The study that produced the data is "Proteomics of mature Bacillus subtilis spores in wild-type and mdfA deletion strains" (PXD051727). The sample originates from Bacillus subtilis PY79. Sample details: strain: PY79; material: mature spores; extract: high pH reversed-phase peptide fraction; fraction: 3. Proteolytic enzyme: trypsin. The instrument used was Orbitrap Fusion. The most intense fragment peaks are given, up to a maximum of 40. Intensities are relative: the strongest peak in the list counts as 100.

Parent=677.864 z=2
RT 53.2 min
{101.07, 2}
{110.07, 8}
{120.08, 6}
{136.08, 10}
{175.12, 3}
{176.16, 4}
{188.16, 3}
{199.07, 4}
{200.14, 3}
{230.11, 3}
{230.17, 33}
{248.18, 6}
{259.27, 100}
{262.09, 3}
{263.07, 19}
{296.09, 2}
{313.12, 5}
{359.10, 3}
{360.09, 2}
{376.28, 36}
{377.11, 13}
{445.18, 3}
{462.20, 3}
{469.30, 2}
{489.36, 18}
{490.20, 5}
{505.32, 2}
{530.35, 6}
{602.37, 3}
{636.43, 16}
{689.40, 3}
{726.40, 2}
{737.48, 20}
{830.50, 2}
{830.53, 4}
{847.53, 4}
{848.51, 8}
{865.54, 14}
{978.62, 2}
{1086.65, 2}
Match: M[Oxidation]DNIQTFIK[TMT6plex], probability 99%
Mods: oxidation on M1 and a TMT 6/10/11-plex tag on K9
Chemical formula: C57[13C]4H100N13[15N]O18S
Calculated monoisotopic mass: 1353.7165 Da
Bond coverage: 7 of 8
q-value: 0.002
Neutral mass: 1353.713 Da
Order not shown by the fragments: M1-D2
What each peak is: 376.28 y1, 489.36 y2, 636.43 y3, 737.48 y4, 865.54 y5, 978.62 y6, 263.07 b2, 377.11 b3, 490.20 b4, 847.53 y5-H2O, 848.51 y5-NH3, 199.07 b2-CH4SO, 313.12 b3-CH4SO, 359.10 b3-H2O, 360.09 b3-NH3, 462.20 a4, 230.11 internal QT, 101.07 imm. Q, 120.08 imm. F, 230.17 tag ion